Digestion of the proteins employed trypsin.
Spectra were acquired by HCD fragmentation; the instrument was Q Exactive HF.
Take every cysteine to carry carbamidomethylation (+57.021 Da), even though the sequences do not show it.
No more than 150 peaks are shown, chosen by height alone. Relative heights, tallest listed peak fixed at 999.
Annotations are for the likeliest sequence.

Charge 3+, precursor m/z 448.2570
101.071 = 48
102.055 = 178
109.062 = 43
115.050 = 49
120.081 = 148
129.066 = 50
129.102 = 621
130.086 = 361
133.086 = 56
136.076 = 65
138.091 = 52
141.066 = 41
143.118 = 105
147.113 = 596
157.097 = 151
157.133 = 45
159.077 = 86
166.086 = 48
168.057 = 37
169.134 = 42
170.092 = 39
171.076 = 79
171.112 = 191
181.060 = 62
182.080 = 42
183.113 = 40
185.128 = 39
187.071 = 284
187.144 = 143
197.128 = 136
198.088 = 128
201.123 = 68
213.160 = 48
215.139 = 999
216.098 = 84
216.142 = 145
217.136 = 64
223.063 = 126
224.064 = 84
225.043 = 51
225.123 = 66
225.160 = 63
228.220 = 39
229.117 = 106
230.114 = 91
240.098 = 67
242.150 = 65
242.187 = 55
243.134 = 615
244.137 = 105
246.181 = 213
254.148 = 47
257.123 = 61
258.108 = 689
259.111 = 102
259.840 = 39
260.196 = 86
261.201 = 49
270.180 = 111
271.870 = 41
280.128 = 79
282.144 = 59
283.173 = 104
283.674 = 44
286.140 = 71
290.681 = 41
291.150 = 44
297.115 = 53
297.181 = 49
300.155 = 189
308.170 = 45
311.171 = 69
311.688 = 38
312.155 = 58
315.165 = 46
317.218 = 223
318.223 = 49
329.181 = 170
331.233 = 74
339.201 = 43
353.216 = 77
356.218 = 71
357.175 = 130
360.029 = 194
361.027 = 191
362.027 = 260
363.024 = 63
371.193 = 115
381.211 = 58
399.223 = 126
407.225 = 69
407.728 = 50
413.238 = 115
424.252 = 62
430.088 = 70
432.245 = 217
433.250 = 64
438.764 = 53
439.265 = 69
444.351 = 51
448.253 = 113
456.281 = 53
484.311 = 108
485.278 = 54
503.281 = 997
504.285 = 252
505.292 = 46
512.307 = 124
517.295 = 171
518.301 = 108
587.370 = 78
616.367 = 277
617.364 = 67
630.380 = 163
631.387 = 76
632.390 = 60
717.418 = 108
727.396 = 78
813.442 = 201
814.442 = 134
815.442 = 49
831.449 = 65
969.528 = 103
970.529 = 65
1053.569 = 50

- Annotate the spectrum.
  147.11 -> y1 | 246.18 -> y2 | 317.22 -> y3 | 432.25 -> y4 | 503.28 -> y5 | 616.37 -> y6 | 717.42 -> y7 | 831.45 -> y8 | 243.13 -> b2 | 356.22 -> b3 | 413.24 -> b4 | 512.31 -> b5 | 727.40 -> b7 | 129.10 -> y1-18 | 130.09 -> y1-17 | 485.28 -> y5-18 | 813.44 -> y8-18 | 407.23 -> y8-18^2 | 969.53 -> y10-18 | 225.12 -> b2-18 | 215.14 -> a2 | 484.31 -> a5 | 143.12 -> int. IG-28 | 157.10 -> int. GV | 157.13 -> int. LA-28 | 159.08 -> int. AD-28 | 171.11 -> int. IG | 185.13 -> int. LA | 187.07 -> int. AD | 198.09 -> int. NT-18 | 216.10 -> int. NT | 258.11 -> int. ADA | 270.18 -> int. IGV | 282.14 -> int. EIG-18 | 286.14 -> int. DAV | 300.16 -> int. EIG | 311.17 -> int. NTL-18 | 315.17 -> int. VNT | 329.18 -> int. NTL | 357.18 -> int. ADAV | 371.19 -> int. LADA | 399.22 -> int. EIGV | 102.06 -> E immonium | 216.14 -> a2 13C | 244.14 -> b2 13C | 259.11 -> int. ADA 13C | 318.22 -> y3 13C | 407.73 -> y8-18^2 13C | 433.25 -> y4 13C | 504.29 -> y5 13C | 505.29 -> y5 13C2 | 814.44 -> y8-18 13C | 815.44 -> y8-18 13C2 | 970.53 -> y10-18 13C

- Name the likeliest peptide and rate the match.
  LEIGVNTLADAVK (confidence 99%)

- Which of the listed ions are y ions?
  y1, y2, y3, y4, y5, y6, y7 and y8.

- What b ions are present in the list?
  b2, b3, b4, b5 and b7.

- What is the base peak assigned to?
  You are looking at a2 at m/z 215.139, which corresponds to the first 2 residues (LE), charge 1+, minus CO.

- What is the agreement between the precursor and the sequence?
  The m/z should be 448.2574 in theory, so the error is -0.9 ppm.